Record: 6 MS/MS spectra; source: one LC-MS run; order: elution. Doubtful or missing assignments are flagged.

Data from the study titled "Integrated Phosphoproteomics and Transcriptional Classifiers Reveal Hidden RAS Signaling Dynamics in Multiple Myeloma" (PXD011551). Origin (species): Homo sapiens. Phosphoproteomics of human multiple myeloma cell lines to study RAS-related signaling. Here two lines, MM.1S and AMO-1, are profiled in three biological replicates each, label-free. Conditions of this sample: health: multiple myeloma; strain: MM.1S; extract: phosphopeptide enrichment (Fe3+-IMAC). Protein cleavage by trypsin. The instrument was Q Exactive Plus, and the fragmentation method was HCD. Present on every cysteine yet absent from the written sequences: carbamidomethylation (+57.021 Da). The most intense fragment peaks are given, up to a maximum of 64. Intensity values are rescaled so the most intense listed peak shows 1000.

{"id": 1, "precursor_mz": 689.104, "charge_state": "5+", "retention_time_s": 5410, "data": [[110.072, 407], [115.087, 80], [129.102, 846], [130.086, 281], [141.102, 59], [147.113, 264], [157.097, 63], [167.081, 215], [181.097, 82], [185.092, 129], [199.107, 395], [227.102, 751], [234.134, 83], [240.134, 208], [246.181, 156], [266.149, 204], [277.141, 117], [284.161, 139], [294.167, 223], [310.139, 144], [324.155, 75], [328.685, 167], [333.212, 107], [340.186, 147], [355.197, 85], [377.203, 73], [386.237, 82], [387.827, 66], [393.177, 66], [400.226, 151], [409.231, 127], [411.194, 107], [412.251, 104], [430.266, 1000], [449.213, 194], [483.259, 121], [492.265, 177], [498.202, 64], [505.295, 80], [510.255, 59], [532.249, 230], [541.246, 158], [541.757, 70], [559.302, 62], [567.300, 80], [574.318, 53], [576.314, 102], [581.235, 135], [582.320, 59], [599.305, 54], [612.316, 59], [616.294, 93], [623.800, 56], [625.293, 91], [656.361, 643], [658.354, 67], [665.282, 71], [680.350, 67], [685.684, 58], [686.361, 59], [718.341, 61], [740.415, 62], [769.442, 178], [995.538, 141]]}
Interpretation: no peptide assigned

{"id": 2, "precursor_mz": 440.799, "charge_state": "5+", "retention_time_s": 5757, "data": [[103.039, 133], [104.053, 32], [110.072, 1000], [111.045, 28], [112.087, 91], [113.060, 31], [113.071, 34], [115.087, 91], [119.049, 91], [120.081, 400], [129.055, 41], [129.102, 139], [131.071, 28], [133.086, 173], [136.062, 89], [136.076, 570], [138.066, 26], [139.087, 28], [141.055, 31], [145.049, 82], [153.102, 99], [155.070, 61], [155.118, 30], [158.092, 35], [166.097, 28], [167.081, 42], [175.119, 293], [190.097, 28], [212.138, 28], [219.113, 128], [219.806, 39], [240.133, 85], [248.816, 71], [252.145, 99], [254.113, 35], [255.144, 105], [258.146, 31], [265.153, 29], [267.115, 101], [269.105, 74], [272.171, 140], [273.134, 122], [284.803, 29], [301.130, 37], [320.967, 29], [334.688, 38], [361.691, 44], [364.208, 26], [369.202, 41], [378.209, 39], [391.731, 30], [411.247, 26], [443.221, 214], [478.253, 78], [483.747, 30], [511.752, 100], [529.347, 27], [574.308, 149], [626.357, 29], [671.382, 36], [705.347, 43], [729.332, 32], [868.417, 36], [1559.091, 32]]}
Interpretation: KM[Oxidation]M[Oxidation]IY[Phospho]CNSNFQRDKPR [tentative, 40%] or other [tentative, 60%]
Peak labels:
104.053 M immonium
112.087 R-NH3 immonium
120.081 F immonium
136.076 Y immonium
158.092 y1-NH3
175.119 y1
212.138 b2-CH4SO
255.144 y2-NH3
258.146 y4^2
272.171 y2
574.308 y9^2
671.382 y5

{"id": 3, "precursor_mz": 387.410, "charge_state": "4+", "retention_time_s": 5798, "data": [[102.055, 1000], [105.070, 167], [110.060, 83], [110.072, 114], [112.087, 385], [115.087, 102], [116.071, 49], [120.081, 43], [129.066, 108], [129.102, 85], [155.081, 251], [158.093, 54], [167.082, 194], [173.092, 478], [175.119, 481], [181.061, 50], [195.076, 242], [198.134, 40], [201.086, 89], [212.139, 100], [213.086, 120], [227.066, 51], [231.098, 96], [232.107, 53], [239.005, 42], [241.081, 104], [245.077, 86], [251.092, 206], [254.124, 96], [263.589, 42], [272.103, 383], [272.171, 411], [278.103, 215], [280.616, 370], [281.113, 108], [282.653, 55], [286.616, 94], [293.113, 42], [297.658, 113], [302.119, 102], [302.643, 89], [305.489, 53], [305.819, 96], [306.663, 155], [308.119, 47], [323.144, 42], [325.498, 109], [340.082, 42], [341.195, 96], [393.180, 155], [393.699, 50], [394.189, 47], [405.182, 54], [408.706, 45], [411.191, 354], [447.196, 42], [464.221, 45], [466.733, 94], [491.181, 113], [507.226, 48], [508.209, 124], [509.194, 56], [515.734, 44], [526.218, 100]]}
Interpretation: unassigned

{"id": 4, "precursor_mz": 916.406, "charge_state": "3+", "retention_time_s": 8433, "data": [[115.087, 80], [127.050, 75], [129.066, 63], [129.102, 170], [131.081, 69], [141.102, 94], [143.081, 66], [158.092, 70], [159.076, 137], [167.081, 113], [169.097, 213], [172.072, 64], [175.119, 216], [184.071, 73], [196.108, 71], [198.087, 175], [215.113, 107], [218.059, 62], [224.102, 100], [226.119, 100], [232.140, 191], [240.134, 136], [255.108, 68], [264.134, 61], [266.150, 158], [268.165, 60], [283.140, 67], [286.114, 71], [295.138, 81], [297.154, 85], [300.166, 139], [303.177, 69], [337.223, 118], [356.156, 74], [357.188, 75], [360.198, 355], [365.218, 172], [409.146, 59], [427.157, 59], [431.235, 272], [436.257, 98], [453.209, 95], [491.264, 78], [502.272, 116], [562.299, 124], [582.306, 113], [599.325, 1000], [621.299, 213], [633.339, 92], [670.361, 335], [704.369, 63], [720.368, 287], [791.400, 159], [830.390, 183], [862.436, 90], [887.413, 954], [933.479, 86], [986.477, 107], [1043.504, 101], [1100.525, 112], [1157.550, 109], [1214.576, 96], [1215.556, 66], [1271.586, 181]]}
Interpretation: no reliable match

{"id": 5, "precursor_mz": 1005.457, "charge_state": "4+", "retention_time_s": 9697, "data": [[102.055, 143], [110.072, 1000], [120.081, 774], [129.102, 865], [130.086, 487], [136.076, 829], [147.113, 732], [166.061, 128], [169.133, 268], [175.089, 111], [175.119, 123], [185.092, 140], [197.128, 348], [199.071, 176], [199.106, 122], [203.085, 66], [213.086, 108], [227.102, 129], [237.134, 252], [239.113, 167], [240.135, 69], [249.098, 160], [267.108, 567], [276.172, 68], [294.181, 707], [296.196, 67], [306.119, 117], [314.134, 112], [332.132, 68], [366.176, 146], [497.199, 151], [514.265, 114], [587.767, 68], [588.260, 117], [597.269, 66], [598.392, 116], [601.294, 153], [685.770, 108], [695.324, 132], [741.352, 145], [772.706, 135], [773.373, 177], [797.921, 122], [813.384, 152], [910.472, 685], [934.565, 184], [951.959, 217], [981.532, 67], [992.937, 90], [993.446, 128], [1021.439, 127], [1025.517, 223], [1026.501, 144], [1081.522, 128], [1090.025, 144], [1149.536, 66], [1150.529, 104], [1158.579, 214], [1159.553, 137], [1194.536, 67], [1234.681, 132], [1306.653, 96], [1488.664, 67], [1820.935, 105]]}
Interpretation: none found

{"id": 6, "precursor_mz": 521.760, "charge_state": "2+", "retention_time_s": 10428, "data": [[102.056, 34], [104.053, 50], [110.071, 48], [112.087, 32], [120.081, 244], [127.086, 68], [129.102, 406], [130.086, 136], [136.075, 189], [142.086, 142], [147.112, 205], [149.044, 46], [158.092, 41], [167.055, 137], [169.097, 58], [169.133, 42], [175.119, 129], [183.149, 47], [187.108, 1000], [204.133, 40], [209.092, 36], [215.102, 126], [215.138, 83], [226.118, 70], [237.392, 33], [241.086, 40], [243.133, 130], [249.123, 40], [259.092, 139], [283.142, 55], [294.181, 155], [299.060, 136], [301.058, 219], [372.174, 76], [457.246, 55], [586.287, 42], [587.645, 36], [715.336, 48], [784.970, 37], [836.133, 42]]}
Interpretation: DVIEEYFK [confident, 98%]
Modified residues: none
Formula: C49H71N9O16
Calculated mass: 1041.5019 Da
Matched intensity: 65%
Peak labels:
102.056 E immonium
120.081 F immonium
129.102 y1-H2O
130.086 y1-NH3
136.075 Y immonium
147.112 y1
187.108 a2
215.102 b2
215.138 int IE-CO
243.133 int IE
259.092 int EE
294.181 y2
372.174 int IEE
457.246 y3
586.287 y4
715.336 y5